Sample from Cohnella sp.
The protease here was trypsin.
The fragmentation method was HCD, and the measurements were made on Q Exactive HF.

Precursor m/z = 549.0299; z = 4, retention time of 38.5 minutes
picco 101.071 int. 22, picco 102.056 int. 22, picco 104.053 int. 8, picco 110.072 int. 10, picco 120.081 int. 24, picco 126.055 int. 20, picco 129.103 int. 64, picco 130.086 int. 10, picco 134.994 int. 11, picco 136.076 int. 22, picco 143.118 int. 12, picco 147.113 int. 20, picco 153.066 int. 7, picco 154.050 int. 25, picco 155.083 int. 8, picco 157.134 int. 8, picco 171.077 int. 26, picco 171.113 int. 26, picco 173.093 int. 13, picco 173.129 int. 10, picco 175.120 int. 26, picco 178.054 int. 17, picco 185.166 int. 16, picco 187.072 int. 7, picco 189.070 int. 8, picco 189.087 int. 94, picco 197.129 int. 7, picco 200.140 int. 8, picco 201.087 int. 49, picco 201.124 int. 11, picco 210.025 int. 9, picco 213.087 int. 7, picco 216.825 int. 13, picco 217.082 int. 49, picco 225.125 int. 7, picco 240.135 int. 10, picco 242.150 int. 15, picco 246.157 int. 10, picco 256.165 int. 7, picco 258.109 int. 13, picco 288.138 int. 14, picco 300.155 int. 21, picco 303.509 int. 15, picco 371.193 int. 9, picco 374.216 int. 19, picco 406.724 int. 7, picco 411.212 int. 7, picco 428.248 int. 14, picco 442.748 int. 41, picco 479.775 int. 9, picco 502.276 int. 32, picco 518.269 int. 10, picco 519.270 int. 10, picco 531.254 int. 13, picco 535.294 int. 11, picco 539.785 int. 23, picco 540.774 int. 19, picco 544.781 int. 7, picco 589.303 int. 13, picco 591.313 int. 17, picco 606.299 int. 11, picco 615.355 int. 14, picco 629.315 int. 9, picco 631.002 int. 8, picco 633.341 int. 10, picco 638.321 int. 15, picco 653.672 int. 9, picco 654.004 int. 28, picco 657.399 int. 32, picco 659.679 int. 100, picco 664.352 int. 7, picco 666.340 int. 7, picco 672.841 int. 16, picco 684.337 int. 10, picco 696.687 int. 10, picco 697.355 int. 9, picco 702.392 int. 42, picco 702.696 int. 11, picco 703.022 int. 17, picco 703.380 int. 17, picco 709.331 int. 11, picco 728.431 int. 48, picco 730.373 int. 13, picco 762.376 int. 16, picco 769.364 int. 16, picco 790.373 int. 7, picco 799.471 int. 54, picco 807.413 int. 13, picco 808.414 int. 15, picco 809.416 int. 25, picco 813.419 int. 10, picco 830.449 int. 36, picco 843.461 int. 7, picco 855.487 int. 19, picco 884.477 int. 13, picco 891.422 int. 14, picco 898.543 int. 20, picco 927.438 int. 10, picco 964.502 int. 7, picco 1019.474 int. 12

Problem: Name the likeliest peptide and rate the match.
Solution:
  SESERFLEEQKQSLQQAR (0.99)

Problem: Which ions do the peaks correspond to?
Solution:
101.071  immonium Q
102.056  immonium E
120.081  immonium F
175.120  y(1)
189.087  a(2)
217.082  b(2)
246.157  y(2)
374.216  y(3)
406.724  y(7)-H2O²⁺
479.775  y(8)²⁺
502.276  y(4)
535.294  y(9)-NH3²⁺
615.355  y(5)
659.679  y(16)³⁺
672.841  y(11)²⁺
702.392  y(6)
702.696  y(17)³⁺
813.419  y(7)-NH3
830.449  y(7)

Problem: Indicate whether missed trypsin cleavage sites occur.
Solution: No cut occurred after R5 and K11, so the count is 2.

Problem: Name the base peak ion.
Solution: It is y(16)³⁺ at m/z 659.679: the last 16 residues (SERFLEEQKQSLQQAR), charge 3+.